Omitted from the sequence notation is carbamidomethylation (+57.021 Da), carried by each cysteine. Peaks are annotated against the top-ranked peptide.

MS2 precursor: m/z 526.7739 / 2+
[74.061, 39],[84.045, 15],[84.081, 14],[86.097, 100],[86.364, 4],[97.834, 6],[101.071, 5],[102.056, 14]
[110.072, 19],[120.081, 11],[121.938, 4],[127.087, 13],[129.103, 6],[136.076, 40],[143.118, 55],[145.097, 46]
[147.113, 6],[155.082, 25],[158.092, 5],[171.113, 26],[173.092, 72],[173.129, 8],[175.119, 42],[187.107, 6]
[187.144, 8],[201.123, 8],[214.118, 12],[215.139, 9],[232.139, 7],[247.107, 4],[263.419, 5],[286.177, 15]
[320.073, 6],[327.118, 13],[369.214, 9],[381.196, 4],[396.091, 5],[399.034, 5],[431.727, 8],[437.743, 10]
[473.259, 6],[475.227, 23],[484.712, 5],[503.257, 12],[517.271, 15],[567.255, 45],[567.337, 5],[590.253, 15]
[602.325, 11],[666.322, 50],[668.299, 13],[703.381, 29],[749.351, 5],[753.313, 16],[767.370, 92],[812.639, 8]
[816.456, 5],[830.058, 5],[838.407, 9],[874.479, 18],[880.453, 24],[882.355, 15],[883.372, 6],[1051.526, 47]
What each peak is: 175.12 = y1+, 232.14 = y2+, 567.26 = y5+, 666.32 = y6+, 767.37 = y7+, 880.45 = y8+, 173.09 = b2+, 286.18 = b3+, 158.09 = y1-NH3+, 503.26 = y5-CH4SO+, 602.33 = y6-CH4SO+, 816.46 = y8-CH4SO+, 431.73 = y8-H2O++, 155.08 = b2-H2O+, 369.21 = b4-H2O+, 74.06 = a1+, 145.10 = a2+, 173.13 = internal-TV-CO, 187.14 = internal-LT-CO, 201.12 = internal-TV, 215.14 = internal-LT, 86.10 = immonium L/I
Shortlist:
#1 TALTVTM(+15.99)SGR, probability 0.95
#2 TALTLSM(+15.99)SGR, probability 0.05
The fragments do not clearly separate these candidates.
Mods: oxidation on M7
Theoretical neutral mass: 1051.5332 Da
Share of listed intensity explained: 54%
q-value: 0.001
Protein: Nitronate monooxygenase (nmoA, Q9HWH9)
Taxon: Pseudomonas aeruginosa
Residues whose order the peaks leave open: T1-A2, T6-S8

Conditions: The sample originates from Pseudomonas aeruginosa BWHPSA046. The sample: strain: PAO1; material: total cell lysate; extract: streptavidin enrichment of desthiobiotin-clicked proteins. Proteins were subjected to digestion with trypsin. These spectra were measured on Q Exactive Plus. Note that fragments of known charge are reported as if singly charged.